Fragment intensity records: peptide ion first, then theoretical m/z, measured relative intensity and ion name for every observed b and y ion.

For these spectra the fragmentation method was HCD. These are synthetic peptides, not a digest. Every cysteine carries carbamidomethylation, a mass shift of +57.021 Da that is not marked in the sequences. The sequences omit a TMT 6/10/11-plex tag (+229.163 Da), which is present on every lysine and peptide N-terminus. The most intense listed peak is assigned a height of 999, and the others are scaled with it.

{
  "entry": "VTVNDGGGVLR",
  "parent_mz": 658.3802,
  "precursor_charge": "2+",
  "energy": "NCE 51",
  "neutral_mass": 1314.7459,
  "ions": [[175.119, 999, "y1"], [288.203, 110, "y2"], [329.239, 569, "b1"], [387.271, 30, "y3"], [430.286, 539, "b2"], [444.293, 40, "y4"], [529.355, 230, "b3"], [558.336, 519, "y6"], [643.398, 150, "b4"], [673.363, 30, "y7"], [758.425, 110, "b5"], [787.406, 20, "y8"], [815.446, 50, "b6"], [872.468, 80, "b7"], [886.474, 20, "y9"], [929.489, 60, "b8"], [987.522, 20, "y10"]]
}

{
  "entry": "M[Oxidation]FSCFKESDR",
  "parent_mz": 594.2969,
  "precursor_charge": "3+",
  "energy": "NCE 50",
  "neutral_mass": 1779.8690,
  "ions": [[175.119, 999, "y1"], [290.146, 70, "y2"], [377.178, 200, "y3"], [505.777, 60, "y6 2+"], [506.221, 70, "y4"], [524.274, 20, "b2"], [585.792, 40, "y7 2+"], [611.306, 10, "b3"], [629.308, 20, "y8 2+"], [702.856, 20, "b7 2+"], [863.478, 10, "y5"], [1257.609, 20, "y8"], [1404.678, 30, "y9"]]
}

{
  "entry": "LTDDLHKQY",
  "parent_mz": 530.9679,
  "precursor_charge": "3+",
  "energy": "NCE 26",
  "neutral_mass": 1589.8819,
  "ions": [[310.140, 50, "y2"], [343.254, 10, "b1"], [402.732, 250, "y4 2+"], [459.274, 809, "y5 2+"], [462.753, 170, "b6 2+"], [516.787, 100, "y6 2+"], [559.329, 120, "b3"], [624.825, 20, "y8 2+"], [641.382, 300, "b7 2+"], [667.398, 430, "y3"], [674.356, 999, "b4"], [787.440, 380, "b5"], [804.457, 70, "y4"], [924.499, 10, "b6"]]
}

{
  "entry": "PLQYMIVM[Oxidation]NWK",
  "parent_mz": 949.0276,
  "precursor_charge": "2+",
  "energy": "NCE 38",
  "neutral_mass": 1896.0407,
  "ions": [[327.223, 50, "b1"], [376.276, 624, "y1"], [440.307, 674, "b2"], [562.355, 425, "y2"], [568.366, 999, "b3"], [676.398, 425, "y3"], [731.429, 724, "b4"], [823.433, 100, "y4"], [862.469, 949, "b5"], [922.502, 75, "y5"], [975.553, 799, "b6"], [1035.586, 50, "y6"], [1074.622, 549, "b7"], [1166.626, 50, "y7"]]
}

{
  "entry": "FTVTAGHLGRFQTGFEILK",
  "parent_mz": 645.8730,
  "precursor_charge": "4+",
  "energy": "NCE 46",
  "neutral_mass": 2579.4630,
  "ions": [[366.247, 20, "y4 2+"], [376.276, 999, "y1"], [377.239, 629, "b1"], [423.914, 20, "b10 3+"], [472.264, 70, "b7 2+"], [478.286, 959, "b2"], [489.360, 759, "y2"], [528.806, 20, "b8 2+"], [557.316, 30, "b9 2+"], [577.355, 480, "b3"], [592.344, 30, "y13 3+"], [602.444, 150, "y3"], [611.351, 20, "y14 3+"], [635.367, 60, "b10 2+"], [678.402, 420, "b4"], [708.901, 20, "b11 2+"], [749.440, 220, "b5"], [772.930, 20, "b12 2+"], [806.461, 519, "b6"], [851.965, 10, "b14 2+"], [916.523, 20, "y14 2+"], [925.499, 10, "b15 2+"], [935.576, 10, "y6"], [943.520, 50, "b7"], [1056.604, 20, "b8"], [1113.625, 20, "b9"]]
}